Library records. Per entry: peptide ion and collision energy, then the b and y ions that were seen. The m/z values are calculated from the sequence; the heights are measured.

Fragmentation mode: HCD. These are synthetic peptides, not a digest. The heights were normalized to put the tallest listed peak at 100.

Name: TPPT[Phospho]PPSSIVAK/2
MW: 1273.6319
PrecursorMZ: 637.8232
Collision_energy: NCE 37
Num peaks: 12
147.113 13 y1
199.108 6 b2
218.150 20 y2
296.160 6 b3
317.218 9 y3
351.213 4 y7++
399.740 21 y8++
430.302 2 y4
517.334 3 y5
604.366 3 y6
701.419 16 y7
798.472 100 y8

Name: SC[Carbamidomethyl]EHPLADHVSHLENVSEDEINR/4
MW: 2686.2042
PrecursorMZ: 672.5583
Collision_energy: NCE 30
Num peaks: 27
175.119 9 y1
248.070 8 b2
289.162 16 y2
402.246 21 y3
431.699 3 y7++
514.171 19 b4
524.219 11 b9++
531.289 28 y4
538.254 27 y9++
573.753 7 b10++
576.258 80 b15+++
609.281 13 b16+++
638.292 11 b17+++
646.315 64 y5
685.799 18 b12++
725.354 4 y19+++
742.341 12 b13++
775.358 49 y6
806.862 28 b14++
862.390 100 y7
863.884 73 b15++
910.372 12 b8
913.418 19 b16++
956.934 3 b17++
961.458 10 y8
1075.501 12 y9
1146.500 4 b10

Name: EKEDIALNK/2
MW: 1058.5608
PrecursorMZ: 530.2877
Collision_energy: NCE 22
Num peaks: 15
147.113 16 y1
258.145 8 b2
261.156 26 y2
374.240 15 y3
387.187 13 b3
445.277 38 y4
465.766 38 y8++
502.214 11 b4
558.361 24 y5
615.298 6 b5
673.388 35 y6
686.336 4 b6
799.420 13 b7
802.430 100 y7
913.463 8 b8